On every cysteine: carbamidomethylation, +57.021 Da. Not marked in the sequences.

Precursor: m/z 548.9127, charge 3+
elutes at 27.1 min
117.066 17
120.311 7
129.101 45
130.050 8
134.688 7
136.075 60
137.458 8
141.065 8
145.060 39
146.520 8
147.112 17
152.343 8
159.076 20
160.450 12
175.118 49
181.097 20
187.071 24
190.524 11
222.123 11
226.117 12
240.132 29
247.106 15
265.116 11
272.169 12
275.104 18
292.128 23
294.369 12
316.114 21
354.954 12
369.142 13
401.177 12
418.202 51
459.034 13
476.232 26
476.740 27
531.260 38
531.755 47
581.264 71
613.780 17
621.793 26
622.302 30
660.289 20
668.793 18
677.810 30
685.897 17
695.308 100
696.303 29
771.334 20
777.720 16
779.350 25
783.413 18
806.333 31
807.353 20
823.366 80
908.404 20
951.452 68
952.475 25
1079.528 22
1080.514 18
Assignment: SGEEYQKQNYNER, 0.99
Chemical formula: C68H101N21O27 | Theoretical neutral mass: 1643.7176 Da | Intensity explained: 57% | Cleavages seen: 10 of 12 | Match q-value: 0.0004 | Observed mass: 1643.716 Da | Residues the ladder does not order: N11-E12
Peak labels: y5 695.308, y6 823.366, y4 581.264, y7 951.452, immonium Y 136.075, y3 418.202, y1 175.118, y8-NH3(2+) 531.755, b2 145.060, y8-H2O(2+) 531.260, y6-NH3 806.333, y7(2+) 476.232, y9(2+) 621.793, y12(2+) 779.350, int GE 187.071, int YQ 292.128, y8 1079.528, int GEE 316.114, int GE-CO 159.076, a2 117.066, y3-NH3 401.177

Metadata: Sample conditions: organism: bacterioplankton community (unclassified bacteria); material: seawater, 0.2-3 µm filter fraction (free-living bacteria); setting: coastal North Sea, 1 m depth, spring phytoplankton bloom; time: sampling day 7; time of day: 9 pm (late); fraction: gel slice 19. Enzyme used for proteolysis: trypsin. Data were collected with HCD fragmentation on Q Exactive.